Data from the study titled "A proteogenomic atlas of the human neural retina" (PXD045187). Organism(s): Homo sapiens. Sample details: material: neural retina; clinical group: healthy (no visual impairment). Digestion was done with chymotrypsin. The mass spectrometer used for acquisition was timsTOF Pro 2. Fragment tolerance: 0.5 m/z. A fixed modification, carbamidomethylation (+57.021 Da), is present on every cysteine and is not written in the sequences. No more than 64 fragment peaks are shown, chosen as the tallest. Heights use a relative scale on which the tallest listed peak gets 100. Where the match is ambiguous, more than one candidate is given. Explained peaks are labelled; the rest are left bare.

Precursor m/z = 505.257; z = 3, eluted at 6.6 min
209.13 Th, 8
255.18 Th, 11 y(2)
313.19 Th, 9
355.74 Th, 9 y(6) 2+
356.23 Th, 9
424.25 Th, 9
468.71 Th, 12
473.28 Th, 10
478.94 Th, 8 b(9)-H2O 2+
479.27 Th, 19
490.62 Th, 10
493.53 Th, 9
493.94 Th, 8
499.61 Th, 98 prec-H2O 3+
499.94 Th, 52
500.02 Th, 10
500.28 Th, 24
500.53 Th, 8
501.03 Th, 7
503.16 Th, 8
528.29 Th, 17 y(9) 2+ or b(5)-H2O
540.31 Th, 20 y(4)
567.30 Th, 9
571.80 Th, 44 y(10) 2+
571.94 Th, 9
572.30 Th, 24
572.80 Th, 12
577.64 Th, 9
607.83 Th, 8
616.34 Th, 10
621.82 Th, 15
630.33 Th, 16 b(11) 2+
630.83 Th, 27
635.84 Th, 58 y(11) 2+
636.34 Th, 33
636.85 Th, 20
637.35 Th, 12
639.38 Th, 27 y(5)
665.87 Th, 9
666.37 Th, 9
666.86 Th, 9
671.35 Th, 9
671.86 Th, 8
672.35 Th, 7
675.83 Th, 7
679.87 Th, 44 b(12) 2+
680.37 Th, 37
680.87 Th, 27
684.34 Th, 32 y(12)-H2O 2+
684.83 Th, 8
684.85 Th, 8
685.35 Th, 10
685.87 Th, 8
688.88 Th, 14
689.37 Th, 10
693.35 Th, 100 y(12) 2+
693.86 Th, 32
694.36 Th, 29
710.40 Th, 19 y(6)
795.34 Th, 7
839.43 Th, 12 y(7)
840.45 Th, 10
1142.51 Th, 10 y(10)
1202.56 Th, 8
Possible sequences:
1. KDKSSEEAVREVH | 99%
Modifications: none
Molecular formula: C62H104N20O24
Calculated mass: 1512.7532 Da
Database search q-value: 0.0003
Taxon: Homo sapiens
Neutral mass: 1512.749 Da
Peptide ends: one end was not made by the enzyme
Stretches of unproven order: S4-E6, R10-E11